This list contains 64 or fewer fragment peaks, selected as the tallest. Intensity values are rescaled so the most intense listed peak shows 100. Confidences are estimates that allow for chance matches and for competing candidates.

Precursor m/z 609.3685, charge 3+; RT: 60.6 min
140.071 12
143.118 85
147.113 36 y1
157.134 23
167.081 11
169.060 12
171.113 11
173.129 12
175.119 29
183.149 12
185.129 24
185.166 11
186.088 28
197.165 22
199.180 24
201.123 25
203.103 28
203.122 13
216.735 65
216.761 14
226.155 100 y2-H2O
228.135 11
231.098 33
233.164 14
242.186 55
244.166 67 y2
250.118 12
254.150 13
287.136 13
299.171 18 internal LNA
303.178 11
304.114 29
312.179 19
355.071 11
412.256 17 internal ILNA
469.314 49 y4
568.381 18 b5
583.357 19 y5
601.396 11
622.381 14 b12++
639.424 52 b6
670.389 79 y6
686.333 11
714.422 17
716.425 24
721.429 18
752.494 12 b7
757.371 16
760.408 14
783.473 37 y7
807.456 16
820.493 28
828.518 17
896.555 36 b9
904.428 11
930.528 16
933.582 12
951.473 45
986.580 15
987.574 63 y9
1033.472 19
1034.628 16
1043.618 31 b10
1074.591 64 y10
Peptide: KVILNALSGFISNPKPK
Posterior probability: 0.99
Calculated mass: 1825.0826 Da
Mass error: +0.6 ppm
Explained intensity: 42%
Bond coverage: 11 of 16
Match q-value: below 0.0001
Protein match: Torsin-1A (TOR1A, A0A3Q1MQM0)
Location: 117-133
Precursor neutral mass: 1825.084 Da
Order not shown by the fragments: K1-N5, P14-K15
Further peaks fit a co-eluting peptide: GQTLVVQFTVK [z=2] - 186.09 -> b2, 287.14 -> b3, 721.43 -> y6, 820.49 -> y7, 933.58 -> y8, 1034.63 -> y9

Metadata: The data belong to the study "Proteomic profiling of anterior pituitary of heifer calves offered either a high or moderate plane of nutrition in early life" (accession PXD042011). The sample originates from Bos taurus. Sample details: material: anterior pituitary; time: 21 weeks of age. Digestion of the proteins employed trypsin. MS instrument: Q Exactive HF | fragmentation: HCD.